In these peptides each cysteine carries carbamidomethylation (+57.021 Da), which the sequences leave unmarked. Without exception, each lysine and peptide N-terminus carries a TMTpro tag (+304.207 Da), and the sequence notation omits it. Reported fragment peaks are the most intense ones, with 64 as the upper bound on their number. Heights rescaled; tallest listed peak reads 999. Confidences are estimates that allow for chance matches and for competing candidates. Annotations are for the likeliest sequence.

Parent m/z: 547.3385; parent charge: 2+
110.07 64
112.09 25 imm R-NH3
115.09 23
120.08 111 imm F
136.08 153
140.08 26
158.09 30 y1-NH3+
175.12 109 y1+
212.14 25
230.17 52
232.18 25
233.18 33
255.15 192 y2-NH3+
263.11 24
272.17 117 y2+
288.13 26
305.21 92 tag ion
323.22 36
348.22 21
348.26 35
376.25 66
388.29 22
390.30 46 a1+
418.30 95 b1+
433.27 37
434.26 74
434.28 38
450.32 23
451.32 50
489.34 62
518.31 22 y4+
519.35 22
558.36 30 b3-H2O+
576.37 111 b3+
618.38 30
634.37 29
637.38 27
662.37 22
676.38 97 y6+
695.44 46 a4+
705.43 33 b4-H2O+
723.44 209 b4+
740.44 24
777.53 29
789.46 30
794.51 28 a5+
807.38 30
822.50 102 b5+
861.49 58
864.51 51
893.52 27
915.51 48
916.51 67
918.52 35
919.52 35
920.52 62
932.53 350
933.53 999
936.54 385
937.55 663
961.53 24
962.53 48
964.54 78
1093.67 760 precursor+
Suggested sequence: IGTFVPR
How sure: high
Other contenders: none close
PTMs: only the fixed ones
Calculated mass: 1092.6616 Da
Error: +0.8 ppm
Matched intensity: 36%
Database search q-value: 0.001
Stretches of unproven order: G2-T3

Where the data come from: Material from Rattus norvegicus was analysed. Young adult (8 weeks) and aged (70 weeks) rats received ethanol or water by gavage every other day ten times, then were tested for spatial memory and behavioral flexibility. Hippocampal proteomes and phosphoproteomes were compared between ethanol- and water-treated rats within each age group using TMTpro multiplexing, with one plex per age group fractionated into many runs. The sample: material: hippocampus; time: aged (70 weeks old at start); tmt mix: ethanol gavage and water gavage rats; fraction: 15. The protease used was trypsin. Instrument: Q Exactive HF.